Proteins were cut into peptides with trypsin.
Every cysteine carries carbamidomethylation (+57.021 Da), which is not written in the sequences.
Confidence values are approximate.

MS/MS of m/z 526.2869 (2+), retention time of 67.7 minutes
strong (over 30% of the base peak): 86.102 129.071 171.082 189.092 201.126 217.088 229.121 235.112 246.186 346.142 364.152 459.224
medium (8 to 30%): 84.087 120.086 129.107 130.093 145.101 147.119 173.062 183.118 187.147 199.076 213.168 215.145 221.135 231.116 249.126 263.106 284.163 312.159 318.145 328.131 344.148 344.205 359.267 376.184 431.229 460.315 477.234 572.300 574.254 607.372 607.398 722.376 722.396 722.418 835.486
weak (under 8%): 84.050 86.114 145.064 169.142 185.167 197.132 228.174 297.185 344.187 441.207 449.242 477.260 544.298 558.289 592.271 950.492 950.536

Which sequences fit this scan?
TDLDFTIVK, 99%

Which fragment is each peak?
mz,ion
129.107,y1-H2O
130.093,y1-NH3
147.119,y1
189.092,a2
199.076,b2-H2O
217.088,b2
228.174,y2-H2O
246.186,y2
312.159,b3-H2O
344.148,internal-DLD
346.142,internal-DFT-H2O
359.267,y3
364.152,internal-DFT
460.315,y4
477.234,internal-LDFT
574.254,b5-H2O
592.271,b5
607.372,y5
722.418,y6
835.486,y7
950.536,y8

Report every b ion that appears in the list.
b2 and b5.

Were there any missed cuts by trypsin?
It has none.